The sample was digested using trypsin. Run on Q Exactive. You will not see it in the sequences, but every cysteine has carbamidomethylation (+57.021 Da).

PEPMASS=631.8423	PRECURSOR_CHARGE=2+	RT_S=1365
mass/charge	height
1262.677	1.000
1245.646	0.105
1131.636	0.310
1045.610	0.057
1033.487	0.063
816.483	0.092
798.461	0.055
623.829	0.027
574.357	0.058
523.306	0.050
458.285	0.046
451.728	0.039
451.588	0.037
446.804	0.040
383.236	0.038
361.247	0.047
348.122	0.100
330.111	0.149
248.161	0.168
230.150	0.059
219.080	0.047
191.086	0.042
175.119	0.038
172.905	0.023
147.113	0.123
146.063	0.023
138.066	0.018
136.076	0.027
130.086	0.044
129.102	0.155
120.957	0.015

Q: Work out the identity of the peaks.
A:
129.102  y1-H2O
130.086  y1-NH3
147.113  y1
191.086  a2
219.080  b2
230.150  y2-H2O
248.161  y2
330.111  b3-H2O
348.122  b3
361.247  y3
451.728  b8^2+
458.285  y8^2+
574.357  y5
1131.636  y10
1262.677  precursor

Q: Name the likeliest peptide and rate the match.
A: MSEVNKNVLTK [99%]